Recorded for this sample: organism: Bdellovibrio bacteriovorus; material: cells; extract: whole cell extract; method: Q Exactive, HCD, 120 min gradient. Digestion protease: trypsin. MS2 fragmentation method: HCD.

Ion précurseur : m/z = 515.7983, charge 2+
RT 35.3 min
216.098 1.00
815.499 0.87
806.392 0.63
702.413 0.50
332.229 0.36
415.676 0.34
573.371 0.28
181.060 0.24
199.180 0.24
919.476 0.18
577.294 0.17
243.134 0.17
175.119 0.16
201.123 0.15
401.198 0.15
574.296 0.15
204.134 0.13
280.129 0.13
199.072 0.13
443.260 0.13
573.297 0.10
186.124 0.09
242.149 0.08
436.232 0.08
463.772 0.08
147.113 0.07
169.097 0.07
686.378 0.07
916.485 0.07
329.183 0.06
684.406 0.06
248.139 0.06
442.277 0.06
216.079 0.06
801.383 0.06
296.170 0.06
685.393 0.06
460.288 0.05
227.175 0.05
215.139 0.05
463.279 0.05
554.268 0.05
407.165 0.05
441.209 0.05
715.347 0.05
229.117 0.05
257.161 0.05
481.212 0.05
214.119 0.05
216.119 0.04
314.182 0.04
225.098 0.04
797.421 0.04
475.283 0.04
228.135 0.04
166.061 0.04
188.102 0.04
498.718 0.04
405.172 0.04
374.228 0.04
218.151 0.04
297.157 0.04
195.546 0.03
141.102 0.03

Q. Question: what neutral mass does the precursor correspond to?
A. 1029.582 Da, where the mass equals 2 times (m/z − 1.00728).

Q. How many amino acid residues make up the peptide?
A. Its length is 10 residues.

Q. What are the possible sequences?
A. NTLEAGLKGK
Estimated confidence: 99%

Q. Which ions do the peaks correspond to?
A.
mz,ion
147.113,y1
204.134,y2
332.229,y3
573.371,y6
702.413,y7
815.499,y8
216.098,b2
329.183,b3
186.124,y2-H2O
684.406,y7-H2O
685.393,y7-NH3
199.072,b2-NH3
188.102,a2
215.139,internal-TL
242.149,internal-AGL
243.134,internal-LE